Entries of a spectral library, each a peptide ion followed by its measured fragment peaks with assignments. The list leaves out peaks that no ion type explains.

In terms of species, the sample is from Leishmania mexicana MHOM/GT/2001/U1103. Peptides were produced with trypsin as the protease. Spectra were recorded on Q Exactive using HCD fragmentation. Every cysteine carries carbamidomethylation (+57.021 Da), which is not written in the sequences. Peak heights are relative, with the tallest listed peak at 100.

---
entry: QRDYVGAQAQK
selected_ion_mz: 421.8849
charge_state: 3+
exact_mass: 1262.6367
mz_values: [200.103, 257.124, 257.160, 258.145, 268.137, 271.140, 275.171, 285.167, 328.163, 346.210, 382.183, 383.169, 400.194, 456.256, 457.246, 474.264, 535.262, 545.304, 546.230, 563.257, 585.301, 602.325, 691.351, 719.344, 762.392, 773.351, 790.382]
intensity_values: [18, 27, 12, 23, 17, 3, 13, 4, 21, 23, 4, 28, 100, 7, 18, 10, 54, 10, 10, 84, 4, 54, 3, 16, 4, 4, 3]
ion: ["int. AQ", "int. GAQ", "y2-H2O+", "y2-NH3+", "b2-NH3+", "int. AQA", "y2+", "b2+", "int. QAQ", "y3+", "b3-H2O+", "b3-NH3+", "b3+", "y4-H2O+", "y4-NH3+", "y4+", "a4+", "y5+", "b4-NH3+", "b4+", "y6-NH3+", "y6+", "a6+", "b6+", "a7+", "b7-NH3+", "b7+"]
How sure: firm, 99%